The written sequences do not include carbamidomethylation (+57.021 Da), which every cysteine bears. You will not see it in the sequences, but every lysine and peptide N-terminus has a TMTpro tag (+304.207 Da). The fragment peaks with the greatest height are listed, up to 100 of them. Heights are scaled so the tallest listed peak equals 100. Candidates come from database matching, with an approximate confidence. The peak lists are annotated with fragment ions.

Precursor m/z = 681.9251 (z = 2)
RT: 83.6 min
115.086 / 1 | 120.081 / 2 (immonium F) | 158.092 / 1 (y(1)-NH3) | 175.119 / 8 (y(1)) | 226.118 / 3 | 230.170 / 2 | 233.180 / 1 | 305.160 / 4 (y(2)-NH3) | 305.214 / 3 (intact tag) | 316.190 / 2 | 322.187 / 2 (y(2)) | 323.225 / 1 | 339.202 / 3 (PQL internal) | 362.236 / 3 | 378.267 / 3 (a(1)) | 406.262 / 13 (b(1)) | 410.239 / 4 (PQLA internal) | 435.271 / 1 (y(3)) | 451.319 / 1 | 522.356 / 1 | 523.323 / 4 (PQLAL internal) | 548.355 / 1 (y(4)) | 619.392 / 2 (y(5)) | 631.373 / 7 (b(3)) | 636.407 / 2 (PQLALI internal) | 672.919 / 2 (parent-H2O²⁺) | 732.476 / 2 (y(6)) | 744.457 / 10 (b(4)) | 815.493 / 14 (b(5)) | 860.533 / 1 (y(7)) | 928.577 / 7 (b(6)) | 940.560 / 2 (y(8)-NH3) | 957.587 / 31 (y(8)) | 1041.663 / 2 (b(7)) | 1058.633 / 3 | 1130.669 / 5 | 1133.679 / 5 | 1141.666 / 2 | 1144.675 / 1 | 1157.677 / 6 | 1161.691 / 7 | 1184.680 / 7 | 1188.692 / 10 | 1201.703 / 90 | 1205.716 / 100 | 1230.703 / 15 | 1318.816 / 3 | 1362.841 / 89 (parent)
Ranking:
- TPQLALIFR: near certain
Modifications: only the fixed ones
Chemical formula: C58[13C]7H108N14[15N]2O15
Calculated monoisotopic mass: 1361.8356 Da
Precursor error: +0.1 ppm
Intensity explained: 45%
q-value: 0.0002
Species: Rattus norvegicus
Precursor neutral mass: 1361.836 Da
Residues whose order the peaks leave open: none

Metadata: Material from Rattus norvegicus was analysed. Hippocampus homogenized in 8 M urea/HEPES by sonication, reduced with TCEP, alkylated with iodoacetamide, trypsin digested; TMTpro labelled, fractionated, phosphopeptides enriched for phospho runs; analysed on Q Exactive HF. Conditions of this sample: material: hippocampus; time: aged (70 weeks old at start); tmt mix: ethanol gavage and water gavage rats; fraction: 20. Proteins were cut into peptides with trypsin. The instrument in this experiment was Q Exactive HF.